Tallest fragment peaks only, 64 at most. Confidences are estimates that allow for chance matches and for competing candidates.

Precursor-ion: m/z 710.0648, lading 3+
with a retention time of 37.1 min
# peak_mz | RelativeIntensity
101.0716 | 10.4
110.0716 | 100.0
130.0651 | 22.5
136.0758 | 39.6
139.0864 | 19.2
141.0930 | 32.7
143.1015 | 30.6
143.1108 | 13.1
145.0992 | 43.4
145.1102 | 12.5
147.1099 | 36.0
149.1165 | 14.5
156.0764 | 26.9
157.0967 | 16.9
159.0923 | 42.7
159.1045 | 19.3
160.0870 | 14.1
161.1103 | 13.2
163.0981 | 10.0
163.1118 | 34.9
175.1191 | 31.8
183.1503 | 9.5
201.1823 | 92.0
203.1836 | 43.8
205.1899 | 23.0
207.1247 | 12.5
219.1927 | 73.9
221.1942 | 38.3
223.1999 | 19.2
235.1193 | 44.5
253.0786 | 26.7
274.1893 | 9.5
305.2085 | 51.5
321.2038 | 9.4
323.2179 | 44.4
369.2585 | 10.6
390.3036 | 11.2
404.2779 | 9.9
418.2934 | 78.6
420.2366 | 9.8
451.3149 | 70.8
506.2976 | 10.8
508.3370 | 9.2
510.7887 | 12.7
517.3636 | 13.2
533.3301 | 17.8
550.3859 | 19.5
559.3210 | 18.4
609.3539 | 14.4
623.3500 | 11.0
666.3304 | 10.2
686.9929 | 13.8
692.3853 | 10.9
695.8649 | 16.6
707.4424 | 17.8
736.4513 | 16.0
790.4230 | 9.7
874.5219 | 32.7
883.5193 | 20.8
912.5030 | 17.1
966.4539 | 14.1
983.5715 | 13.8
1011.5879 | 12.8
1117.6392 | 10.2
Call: (+304.21)-IVLEDHPHFADVK(+304.21) - 90%
Molecular formula: C84[13C]14H154N24[15N]2O26; Theoretical neutral mass: 2127.1938 Da; Error: -10.0 ppm; Share of listed intensity explained: 27%; Backbone bonds with an ion: 9 of 12; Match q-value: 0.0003; From protein: Uncharacterized protein (C7M84_009146, A0A3R7M492); Taxon: Penaeus vannamei
Interpreted peaks:
| m/z | ion |
|---|---|
| 110.07 | immonium H |
| 390.30 | a1+ |
| 418.29 | b1+ |
| 451.31 | y1+ |
| 506.30 | b6++ |
| 510.79 | y6++ |
| 517.36 | b2+ |
| 550.39 | y2+ |
| 559.32 | y7++ |
| 623.35 | b8++ |
| 736.45 | y4+ |
| 874.52 | b5+ |
| 883.52 | y5+ |
| 1011.59 | b6+ |
| 1117.64 | y7+ |

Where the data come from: Species of origin: Penaeus vannamei. Sample conditions: material: hepatopancreas; treatment: white spot syndrome virus infection; time: 12 h post infection. Proteolytic enzyme: trypsin. Mass spectrometer used: Q Exactive HF.